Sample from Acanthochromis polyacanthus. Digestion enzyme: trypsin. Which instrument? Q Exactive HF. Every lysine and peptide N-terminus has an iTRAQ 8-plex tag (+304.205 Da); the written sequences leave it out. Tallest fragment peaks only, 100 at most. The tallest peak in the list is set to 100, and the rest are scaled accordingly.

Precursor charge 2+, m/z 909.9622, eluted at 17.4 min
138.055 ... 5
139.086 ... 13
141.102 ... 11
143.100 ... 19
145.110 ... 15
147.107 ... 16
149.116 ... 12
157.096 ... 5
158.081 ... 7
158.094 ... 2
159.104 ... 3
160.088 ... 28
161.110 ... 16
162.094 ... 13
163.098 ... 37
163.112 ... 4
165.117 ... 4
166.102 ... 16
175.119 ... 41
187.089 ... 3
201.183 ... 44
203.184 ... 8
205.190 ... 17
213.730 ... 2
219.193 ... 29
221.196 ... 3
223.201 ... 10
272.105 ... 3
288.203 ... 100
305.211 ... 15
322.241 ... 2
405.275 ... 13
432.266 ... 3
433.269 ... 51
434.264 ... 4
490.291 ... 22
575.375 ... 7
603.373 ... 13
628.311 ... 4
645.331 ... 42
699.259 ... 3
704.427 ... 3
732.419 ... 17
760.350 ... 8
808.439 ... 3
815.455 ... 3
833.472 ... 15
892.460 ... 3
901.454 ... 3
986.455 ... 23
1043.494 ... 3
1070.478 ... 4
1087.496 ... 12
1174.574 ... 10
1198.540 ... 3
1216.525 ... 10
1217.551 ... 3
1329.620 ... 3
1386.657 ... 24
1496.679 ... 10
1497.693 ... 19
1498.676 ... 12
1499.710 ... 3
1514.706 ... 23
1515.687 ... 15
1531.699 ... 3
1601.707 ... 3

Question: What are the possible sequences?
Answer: QGIETPEDQNDLR
Estimated probability: 99%
Could also be: n/a

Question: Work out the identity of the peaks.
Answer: {"158.09": "y1-NH3", "175.12": "y1", "288.20": "y2", "305.21": "whole tag", "405.28": "a1", "433.27": "b1", "490.29": "b2", "575.38": "a3", "603.37": "b3", "628.31": "y5-NH3", "645.33": "y5", "699.26": "internal PEDQND", "732.42": "b4", "760.35": "y6", "815.46": "b5-H2O", "833.47": "b5", "901.45": "p-NH3(2+)", "986.46": "y8", "1070.48": "y9-NH3", "1087.50": "y9", "1174.57": "b8", "1198.54": "y10-H2O", "1216.53": "y10", "1329.62": "y11", "1386.66": "y12", "1514.71": "b11-NH3", "1531.70": "b11"}

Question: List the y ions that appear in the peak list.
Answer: y1, y2, y5, y6, y8, y9, y10, y11 and y12.

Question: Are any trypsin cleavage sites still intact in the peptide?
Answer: There are none.